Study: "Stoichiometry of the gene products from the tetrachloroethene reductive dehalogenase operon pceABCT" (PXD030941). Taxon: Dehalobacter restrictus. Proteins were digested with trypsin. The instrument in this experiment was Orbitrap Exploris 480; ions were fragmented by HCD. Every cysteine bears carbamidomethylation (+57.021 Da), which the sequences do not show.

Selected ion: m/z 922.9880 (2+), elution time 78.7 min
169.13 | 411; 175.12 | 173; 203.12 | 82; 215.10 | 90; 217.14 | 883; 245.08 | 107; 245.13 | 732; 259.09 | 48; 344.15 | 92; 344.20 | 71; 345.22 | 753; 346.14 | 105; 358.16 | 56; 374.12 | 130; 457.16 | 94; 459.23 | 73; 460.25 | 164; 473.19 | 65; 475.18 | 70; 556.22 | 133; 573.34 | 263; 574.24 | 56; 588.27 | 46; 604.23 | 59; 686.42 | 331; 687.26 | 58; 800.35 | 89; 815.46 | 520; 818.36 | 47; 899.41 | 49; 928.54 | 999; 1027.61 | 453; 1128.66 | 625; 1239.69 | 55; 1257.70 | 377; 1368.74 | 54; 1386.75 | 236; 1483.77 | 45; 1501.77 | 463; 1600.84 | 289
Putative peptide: IMVDEETVLEILDGIR - very strong
Mods: none | Monoisotopic mass: 1843.9601 Da | Protein: ATPase (GQ588_05535, A0A857DIX7) | Residues: 28-43 | Species: Dehalobacter restrictus | Measured neutral mass: 1843.961 Da
Ions assigned:
175.12 → y1
215.10 → int VD
217.14 → a2
245.08 → int DE
245.13 → b2
259.09 → int EE
344.15 → int VDE
344.20 → b3
345.22 → y3
346.14 → int MVD
374.12 → int DEE
459.23 → b4
460.25 → y4
473.19 → int VDEE
475.18 → int MVDE
573.34 → y5
588.27 → b5
686.42 → y6
800.35 → b7-H2O
815.46 → y7
818.36 → b7
899.41 → b8-H2O
928.54 → y8
1027.61 → y9
1128.66 → y10
1239.69 → y11-H2O
1257.70 → y11
1368.74 → y12-H2O
1386.75 → y12
1483.77 → y13-H2O
1501.77 → y13
1600.84 → y14